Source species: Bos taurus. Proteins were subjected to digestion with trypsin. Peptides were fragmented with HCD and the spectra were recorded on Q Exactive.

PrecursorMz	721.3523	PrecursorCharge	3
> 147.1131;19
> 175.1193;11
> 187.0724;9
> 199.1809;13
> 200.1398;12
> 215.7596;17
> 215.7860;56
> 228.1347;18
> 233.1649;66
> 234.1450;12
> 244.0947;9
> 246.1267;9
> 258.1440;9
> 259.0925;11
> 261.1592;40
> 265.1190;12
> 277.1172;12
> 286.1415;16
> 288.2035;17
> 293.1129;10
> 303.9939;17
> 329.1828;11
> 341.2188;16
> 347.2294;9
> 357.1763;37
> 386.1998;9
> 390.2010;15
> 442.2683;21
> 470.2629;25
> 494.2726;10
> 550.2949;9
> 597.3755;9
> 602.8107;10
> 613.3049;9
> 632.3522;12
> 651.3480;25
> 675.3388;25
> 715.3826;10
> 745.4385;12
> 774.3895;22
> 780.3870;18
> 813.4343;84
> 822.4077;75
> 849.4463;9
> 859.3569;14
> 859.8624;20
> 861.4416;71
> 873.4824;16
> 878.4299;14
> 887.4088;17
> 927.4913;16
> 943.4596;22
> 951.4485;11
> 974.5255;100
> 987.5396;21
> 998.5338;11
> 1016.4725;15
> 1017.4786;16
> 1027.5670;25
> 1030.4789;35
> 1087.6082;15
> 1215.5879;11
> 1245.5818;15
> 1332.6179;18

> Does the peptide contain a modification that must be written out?
Yes, it bears carbamidomethylation on C10.

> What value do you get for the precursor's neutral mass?
Neutral mass = 3 × (m/z − 1.00728) = 2161.035 Da.

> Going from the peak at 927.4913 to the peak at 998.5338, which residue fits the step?
The difference is 71.0425, which corresponds to alanine (A), residue mass 71.0371.

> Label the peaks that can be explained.
- 147.1131: y1
- 234.1450: y2
- 347.2294: y3
- 597.3755: y5
- 927.4913: y9
- 998.5338: y10
- 1245.5818: y12
- 1332.6179: y13
- 822.4077: y16++
- 951.4485: y18++
- 261.1592: b2
- 390.2010: b3
- 878.4299: y17-NH3++
- 1016.4725: y19-NH3++
- 233.1649: a2

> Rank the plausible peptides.
1. LFEEPTLSSC[+57.0215]AGSADHLLSK - secure, 99%

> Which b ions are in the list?
b2 and b3.

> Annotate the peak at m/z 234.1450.
The signal at m/z 234.1450 is annotated y2: the last 2 residues (SK), charge 1+.